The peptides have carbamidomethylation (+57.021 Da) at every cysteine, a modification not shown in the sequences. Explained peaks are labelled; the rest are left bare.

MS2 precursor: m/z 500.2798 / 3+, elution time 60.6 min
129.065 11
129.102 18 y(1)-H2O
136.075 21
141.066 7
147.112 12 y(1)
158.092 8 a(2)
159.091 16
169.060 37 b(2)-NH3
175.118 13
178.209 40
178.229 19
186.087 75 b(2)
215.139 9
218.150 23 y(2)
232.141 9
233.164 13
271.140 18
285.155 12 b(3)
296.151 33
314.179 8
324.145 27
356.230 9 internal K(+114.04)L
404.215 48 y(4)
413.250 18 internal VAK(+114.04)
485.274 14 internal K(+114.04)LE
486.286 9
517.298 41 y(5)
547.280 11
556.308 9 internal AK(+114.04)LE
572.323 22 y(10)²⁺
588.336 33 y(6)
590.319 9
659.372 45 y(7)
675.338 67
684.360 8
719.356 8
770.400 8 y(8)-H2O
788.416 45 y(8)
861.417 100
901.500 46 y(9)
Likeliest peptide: GQVAK(+114.04)LEAALGEAK (0.99)
Mods: a diglycine remnant of ubiquitin on K5
Chemical formula: C64H111N19O22
Monoisotopic mass: 1497.8151 Da
Explained intensity: 53%
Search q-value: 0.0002

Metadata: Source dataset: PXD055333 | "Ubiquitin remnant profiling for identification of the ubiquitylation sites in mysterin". The sample was obtained from Homo sapiens. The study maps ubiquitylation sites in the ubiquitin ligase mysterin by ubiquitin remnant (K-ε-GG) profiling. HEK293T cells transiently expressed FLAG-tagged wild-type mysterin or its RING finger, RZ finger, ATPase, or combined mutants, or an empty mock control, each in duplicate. Protein digestion was performed with trypsin. Run on Orbitrap Fusion Lumos, fragmented with HCD.